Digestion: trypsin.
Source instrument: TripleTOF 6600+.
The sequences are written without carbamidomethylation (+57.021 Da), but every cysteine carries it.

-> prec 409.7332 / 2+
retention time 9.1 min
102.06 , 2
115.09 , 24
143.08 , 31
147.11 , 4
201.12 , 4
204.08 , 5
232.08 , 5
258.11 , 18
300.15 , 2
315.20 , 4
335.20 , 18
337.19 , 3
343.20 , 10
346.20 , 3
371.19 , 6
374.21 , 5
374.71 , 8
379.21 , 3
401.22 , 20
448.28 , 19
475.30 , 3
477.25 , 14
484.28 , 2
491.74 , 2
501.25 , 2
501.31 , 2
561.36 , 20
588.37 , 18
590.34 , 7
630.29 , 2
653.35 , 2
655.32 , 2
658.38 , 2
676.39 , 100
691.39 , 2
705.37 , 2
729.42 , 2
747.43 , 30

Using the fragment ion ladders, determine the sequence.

The 2+ precursor ion, m/z 409.7332, has neutral mass 817.452 Da.

Start at 19.018 (water plus a proton) and follow the y series from the C-terminus:
y1 147.11: +128.09 = K
y3 335.20: +188.09 = a gap, perhaps S + T
y4 448.28: +113.08 = L/I
y5 561.36: +113.08 = L/I
y6 676.39: +115.03 = D
y7 747.43: +71.04 = A
From the last y ion up to MH+: 71.03 = A

Here is the b series, read from the N-terminus and starting from a proton (1.007):
b2 143.08: +142.07 = perhaps A + A
b3 258.11: +115.03 = D
b4 371.19: +113.08 = L/I
b5 484.28: +113.09 = L/I
From the last b ion to the whole peptide (MH+, less water): 316.17 = a gap of unknown composition

These singly charged ions give only part of the sequence: AADLL<188.09>K. Read L as L or I.

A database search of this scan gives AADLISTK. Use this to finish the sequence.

ST accounts for the 188.09 gap (calc. 188.080).
Peptide mass: 817.455 Da (calculated).

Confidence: very high, 99%
Assignments:
147.11 → y1+ +K
335.20 → y3+ +ST
448.28 → y4+ +I
561.36 → y5+ +L
676.39 → y6+ +D
747.43 → y7+ +A
374.21 → y7++
143.08 → b2+ +AA
258.11 → b3+ +D
371.19 → b4+ +L
484.28 → b5+ +I
658.38 → y6-H2O+
729.42 → y7-H2O+
115.09 → a2+
343.20 → a4+
401.22 → p-NH3++
201.12 → internal IS